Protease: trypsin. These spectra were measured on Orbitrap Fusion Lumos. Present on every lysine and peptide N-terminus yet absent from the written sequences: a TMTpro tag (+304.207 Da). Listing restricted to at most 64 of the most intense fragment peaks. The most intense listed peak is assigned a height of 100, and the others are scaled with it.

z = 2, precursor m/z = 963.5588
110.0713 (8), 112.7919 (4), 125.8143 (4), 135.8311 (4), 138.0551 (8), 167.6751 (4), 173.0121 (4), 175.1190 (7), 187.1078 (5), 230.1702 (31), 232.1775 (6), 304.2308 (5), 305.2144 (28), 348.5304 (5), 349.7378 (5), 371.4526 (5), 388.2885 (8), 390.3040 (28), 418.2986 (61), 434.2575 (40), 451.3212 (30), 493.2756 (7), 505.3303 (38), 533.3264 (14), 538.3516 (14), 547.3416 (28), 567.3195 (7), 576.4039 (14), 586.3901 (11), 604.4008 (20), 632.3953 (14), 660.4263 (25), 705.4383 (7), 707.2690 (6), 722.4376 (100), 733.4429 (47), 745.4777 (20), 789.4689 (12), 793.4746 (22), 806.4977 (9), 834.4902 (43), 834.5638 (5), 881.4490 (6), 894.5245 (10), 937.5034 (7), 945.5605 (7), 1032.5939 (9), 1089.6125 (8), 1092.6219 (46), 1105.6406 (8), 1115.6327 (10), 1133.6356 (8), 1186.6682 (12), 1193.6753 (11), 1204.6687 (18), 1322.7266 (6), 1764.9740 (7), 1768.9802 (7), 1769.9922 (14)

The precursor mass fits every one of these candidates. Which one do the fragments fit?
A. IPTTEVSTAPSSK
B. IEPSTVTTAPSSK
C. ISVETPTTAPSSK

C = ISVETPTTAPSSK.

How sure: 0.99
Peak identities:
451.3212: y1
538.3516: y2
722.4376: y4
793.4746: y5
894.5245: y6
1092.6219: y8
1193.6753: y9
1322.7266: y10
418.2986: b1
505.3303: b2
604.4008: b3
733.4429: b4
834.4902: b5
1032.5939: b7
1133.6356: b8
1204.6687: b9
586.3901: b3-H2O
1115.6327: b8-H2O
1186.6682: b9-H2O
390.3040: a1
576.4039: a3
806.4977: a5
1105.6406: a8
187.1078: int(SV)
305.2144: tag ion